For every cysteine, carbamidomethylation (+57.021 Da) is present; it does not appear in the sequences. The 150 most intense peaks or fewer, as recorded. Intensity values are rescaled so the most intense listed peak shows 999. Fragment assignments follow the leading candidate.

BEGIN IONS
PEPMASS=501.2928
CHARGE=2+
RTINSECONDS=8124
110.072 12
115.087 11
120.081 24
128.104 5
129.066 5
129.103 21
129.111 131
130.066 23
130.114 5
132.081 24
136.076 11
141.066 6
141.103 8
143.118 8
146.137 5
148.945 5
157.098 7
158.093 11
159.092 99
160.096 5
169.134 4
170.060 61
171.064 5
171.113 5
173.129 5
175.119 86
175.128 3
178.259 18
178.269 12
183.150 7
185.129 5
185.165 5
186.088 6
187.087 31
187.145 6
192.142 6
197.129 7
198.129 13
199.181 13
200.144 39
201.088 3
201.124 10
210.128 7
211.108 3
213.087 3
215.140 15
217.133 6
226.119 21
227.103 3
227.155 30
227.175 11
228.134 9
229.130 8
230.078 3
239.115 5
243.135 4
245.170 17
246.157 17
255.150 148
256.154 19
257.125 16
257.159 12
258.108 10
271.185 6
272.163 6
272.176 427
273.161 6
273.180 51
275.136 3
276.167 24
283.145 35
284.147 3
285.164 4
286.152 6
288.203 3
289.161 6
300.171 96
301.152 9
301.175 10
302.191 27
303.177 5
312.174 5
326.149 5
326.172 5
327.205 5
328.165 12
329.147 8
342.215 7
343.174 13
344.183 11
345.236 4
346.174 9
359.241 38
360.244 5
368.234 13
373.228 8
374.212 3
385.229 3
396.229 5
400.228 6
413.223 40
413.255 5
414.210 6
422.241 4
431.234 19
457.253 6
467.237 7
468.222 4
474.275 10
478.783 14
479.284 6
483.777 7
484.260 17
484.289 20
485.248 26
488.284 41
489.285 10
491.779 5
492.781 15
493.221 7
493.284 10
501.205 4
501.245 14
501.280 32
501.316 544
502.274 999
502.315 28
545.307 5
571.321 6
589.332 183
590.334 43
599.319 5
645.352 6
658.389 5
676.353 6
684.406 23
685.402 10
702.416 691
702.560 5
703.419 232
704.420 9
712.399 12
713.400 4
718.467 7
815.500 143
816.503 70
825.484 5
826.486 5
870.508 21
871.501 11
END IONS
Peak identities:
mz,ion
175.119,y1+
246.157,y2+
359.241,y3+
488.284,y4+
589.332,y5+
702.416,y6+
815.500,y7+
300.171,b2+
413.255,b3+
158.093,y1-NH3+
229.130,y2-NH3+
342.215,y3-NH3+
571.321,y5-H2O+
684.406,y6-H2O+
272.176,a2+
492.781,parent-NH3++
185.129,int LA
187.145,int LT-CO
197.129,int LT-H2O
199.181,int IL-CO
215.140,int LT
227.175,int IL
243.135,int EL
326.172,int LTE-H2O
344.183,int LTE
159.092,immonium W
160.096,immonium W iso1
273.180,a2+ iso1
301.175,b2+ iso1
360.244,y3+ iso1
489.285,y4+ iso1
493.284,parent-NH3++ iso1
590.334,y5+ iso1
703.419,y6+ iso1
704.420,y6+ iso2
816.503,y7+ iso1
Likeliest peptide: WILTELAR 99%
Calculated monoisotopic mass: 1000.5706 Da; Share of listed intensity explained: 44%; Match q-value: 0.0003; Order not fixed by the main ion series: none

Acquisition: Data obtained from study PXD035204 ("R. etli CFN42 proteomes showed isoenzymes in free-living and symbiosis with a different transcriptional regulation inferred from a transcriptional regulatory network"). Derived from Rhizobium etli CFN 42. The digesting enzyme was trypsin. For these measurements the instrument was LTQ and fragmentation was done by HCD.